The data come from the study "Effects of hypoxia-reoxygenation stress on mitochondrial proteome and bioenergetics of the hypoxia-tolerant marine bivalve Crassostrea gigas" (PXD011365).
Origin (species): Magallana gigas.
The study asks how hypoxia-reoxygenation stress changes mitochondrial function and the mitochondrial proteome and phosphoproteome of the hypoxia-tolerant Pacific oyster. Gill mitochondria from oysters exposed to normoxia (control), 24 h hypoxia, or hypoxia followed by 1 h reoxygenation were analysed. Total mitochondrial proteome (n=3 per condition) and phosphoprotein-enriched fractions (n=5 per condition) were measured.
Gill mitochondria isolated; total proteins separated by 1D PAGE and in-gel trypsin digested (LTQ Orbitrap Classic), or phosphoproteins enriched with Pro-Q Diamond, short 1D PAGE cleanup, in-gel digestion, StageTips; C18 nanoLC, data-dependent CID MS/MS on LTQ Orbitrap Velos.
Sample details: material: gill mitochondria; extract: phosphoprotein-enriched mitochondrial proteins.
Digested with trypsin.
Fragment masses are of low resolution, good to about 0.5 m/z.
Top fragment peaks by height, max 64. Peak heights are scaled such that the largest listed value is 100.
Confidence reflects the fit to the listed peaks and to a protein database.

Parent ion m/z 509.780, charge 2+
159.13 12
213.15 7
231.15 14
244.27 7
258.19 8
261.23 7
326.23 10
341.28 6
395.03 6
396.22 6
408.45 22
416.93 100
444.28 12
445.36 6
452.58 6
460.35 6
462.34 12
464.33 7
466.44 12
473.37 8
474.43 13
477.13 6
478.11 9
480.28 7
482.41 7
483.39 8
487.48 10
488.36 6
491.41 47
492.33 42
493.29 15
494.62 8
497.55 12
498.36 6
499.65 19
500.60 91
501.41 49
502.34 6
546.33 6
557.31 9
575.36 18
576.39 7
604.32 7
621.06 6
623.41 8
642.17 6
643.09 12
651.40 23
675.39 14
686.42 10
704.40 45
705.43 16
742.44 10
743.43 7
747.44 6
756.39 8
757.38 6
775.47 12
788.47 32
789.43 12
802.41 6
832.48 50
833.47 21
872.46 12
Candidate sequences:
- SVKELWEK, 99%
Modified residues: none; Molecular formula: C47H75N11O14; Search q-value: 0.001; Observed mass: 1017.545 Da
Annotation: {"258.19": "y2-H2O", "416.93": "y6^2", "444.28": "b4", "462.34": "y3", "466.44": "y7^2", "500.60": "p-H2O^2", "557.31": "b5", "575.36": "y4", "576.39": "y4+i", "686.42": "y5-H2O", "704.40": "y5", "705.43": "y5+i", "743.43": "b6", "832.48": "y6", "833.47": "y6+i", "872.46": "b7"}